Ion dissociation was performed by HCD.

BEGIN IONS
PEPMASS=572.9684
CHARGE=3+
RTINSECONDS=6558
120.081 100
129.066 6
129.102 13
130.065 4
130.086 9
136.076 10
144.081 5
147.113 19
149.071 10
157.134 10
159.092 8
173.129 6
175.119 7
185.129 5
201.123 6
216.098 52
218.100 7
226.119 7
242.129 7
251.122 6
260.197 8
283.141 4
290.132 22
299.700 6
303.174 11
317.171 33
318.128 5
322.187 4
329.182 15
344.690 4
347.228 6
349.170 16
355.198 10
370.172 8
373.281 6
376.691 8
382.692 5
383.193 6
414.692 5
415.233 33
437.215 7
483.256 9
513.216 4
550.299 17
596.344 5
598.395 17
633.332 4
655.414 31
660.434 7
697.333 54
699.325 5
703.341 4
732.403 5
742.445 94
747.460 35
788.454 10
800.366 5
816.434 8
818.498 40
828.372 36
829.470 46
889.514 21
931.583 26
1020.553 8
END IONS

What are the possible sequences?
AIHDLM[+15.9949]MFSGPQILK
How sure: 99%

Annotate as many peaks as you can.
120.081 = immonium F | 742.445 = y7+ | 697.333 = b6+ | 828.372 = b7+ | 655.414 = y6+ | 889.514 = y8+ | 147.113 = y1+ | 550.299 = b5+ | 598.395 = y5+ | 349.170 = b6++ | 129.102 = y1-H2O+ | 157.134 = a2+ | 130.086 = y1-NH3+ | 260.197 = y2+ | 370.172 = internal SGPQ | 1020.553 = y9+ | 226.119 = internal PQ | 437.215 = b4+ | 373.281 = y3+ | 299.700 = y5++ | 185.129 = b2+ | 414.692 = b7++ | 633.332 = b6-CH4SO+ | 283.141 = internal GPQ | 322.187 = b3+ | 513.216 = internal HDLM[+15.9949]
Further peaks fit a co-eluting peptide: TNLASTVLSLK, 2+, precursor 573.84. Ions: 216.098 = b2+ | 329.182 = b3+ | 347.228 = y3+ | 660.434 = y6+ | 747.460 = y7+ | 818.498 = y8+ | 931.583 = y9+